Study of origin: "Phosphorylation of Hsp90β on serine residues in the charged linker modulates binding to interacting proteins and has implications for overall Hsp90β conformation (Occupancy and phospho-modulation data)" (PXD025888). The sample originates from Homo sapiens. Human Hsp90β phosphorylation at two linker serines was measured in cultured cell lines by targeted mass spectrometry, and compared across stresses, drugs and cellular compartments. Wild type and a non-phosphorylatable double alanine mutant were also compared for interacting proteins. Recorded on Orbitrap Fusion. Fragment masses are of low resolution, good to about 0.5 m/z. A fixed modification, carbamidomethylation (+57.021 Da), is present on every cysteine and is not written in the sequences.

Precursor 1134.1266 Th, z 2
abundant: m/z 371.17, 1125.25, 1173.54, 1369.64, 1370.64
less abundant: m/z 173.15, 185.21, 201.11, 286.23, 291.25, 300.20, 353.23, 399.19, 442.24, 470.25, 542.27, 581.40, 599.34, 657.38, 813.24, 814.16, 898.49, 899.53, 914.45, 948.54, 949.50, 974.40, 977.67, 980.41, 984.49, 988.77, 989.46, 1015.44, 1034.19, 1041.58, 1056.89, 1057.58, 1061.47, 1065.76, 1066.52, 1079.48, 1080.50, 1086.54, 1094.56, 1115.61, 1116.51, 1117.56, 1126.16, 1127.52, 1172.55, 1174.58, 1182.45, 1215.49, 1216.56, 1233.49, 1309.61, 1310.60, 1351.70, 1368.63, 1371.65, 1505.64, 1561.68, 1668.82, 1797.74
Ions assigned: 291.25 is y2 +K(+8)K(+8), 542.27 is y4 +K(+8)D, 657.38 is y5 +D, 914.45 is y8 +GAE, 1015.44 is y9 +T, 1086.54 is y10 +A, 1173.54 is y11 +S, 1369.64 is y13 +PV, 1505.64 is y14 +K(+8), 1668.82 is y15 +Y, 1797.74 is y16 +E, 977.67 is y18^2 +GV, 1034.19 is y19^2 +I, 201.11 is b2 +SL, 371.17 is b4 +IG, 470.25 is b5 +V, 599.34 is b6 +E, 898.49 is b8 +YK(+8), 1094.56 is b10 +PV, 1351.70 is y13-H2O, 353.23 is b4-H2O, 581.40 is b6-H2O, 173.15 is a2, 286.23 is a3, 442.24 is a5, 1066.52 is a10, 1125.25 is p-H2O^2, 1174.58 is y11+i, 1370.64 is y13+i
Assignment: SLIGVEYK(+8)PVSATGAEDK(+8)DK(+8)K(+8) (high, 99%)
Elemental formula: C74[13C]24H163N17[15N]8O34
Explained intensity: 57%
Bond coverage: 14 of 20
Protein: Bifunctional glutamate/proline--tRNA ligase (EPRS1, P07814)
Residues: 944-964
Protein's organism: Homo sapiens
Neutral mass: 2266.239 Da